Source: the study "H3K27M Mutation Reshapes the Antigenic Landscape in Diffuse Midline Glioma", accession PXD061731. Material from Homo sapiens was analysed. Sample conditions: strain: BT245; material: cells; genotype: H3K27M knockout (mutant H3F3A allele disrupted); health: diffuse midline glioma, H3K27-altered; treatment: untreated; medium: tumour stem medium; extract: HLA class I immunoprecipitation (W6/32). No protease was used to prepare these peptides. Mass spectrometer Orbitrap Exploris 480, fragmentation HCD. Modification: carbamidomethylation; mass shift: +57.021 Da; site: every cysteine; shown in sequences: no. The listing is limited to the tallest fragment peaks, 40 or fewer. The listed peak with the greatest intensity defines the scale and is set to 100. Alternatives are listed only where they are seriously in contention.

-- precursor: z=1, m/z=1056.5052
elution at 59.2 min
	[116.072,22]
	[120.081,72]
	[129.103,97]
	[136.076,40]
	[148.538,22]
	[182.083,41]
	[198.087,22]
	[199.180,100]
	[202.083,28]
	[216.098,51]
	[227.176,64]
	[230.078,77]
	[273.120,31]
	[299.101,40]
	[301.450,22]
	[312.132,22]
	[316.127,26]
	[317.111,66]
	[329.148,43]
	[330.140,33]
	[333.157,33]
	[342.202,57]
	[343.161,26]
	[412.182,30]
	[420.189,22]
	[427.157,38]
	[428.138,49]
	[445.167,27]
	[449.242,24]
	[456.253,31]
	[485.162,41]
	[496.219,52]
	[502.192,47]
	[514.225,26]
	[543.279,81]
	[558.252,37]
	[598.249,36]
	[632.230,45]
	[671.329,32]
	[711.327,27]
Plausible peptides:
- IIDNSQGFY, probability 99%
Modified residues: none; Elemental formula: C48H69N11O16; Intensity explained: 58%; Bonds covered: 7 of 8; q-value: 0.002; Protein match: Phosphoserine aminotransferase (PSAT1, Q9Y617)
Fragment ions:
- imm. F, 120.081
- imm. Y, 136.076
- y1, 182.083
- a2, 199.180
- b2, 227.176
- int(SQG), 273.120
- int(DNS-H2O), 299.101
- int(NSQ-H2O), 312.132
- int(DNS), 317.111
- y2, 329.148
- int(NSQ), 330.140
- int(QGF), 333.157
- b3, 342.202
- int(IDN), 343.161
- int(SQGF), 420.189
- int(DNSQ), 445.167
- b4, 456.253
- y4-H2O, 496.219
- y4, 514.225
- b5, 543.279
- b6, 671.329
- b7-NH3, 711.327